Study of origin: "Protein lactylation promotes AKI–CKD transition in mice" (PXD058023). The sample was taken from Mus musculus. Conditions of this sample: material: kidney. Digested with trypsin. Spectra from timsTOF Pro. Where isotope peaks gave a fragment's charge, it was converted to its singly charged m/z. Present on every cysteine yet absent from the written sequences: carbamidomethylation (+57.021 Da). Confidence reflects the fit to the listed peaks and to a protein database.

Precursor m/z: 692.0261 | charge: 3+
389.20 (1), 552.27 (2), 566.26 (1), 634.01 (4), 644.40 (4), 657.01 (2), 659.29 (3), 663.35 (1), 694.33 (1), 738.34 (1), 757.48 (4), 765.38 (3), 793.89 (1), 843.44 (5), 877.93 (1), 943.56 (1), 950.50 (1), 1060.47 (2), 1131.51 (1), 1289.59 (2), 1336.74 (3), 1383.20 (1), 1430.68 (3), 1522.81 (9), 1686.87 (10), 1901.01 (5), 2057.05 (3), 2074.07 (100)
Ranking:
1) SSK[hydroxyisobutyryl]YGEGHQAWIVGIVEK (strong)
PTMs: hydroxyisobutyrylation on K3; Calculated monoisotopic mass: 2073.0531 Da; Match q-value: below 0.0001; Protein match: Selenide, water dikinase 2 (Sephs2, P97364); Position in protein: 395-412; Neutral mass: 2073.056 Da; Residues whose order the peaks leave open: G5-E6, G7-Q9, I15-K18
Annotated peaks: 2074.07 is p, 1522.81 is y14, 843.44 is y15++, 644.40 is y6, 634.01 is y16+++, 757.48 is y7, 1430.68 is b12, 659.29 is b11++, 1336.74 is y12, 765.38 is b13++, 552.27 is b4, 1060.47 is b9, 943.56 is y8, 950.50 is y16++, 1131.51 is b10, 793.89 is b14++, 389.20 is b3, 566.26 is b10++, 738.34 is b6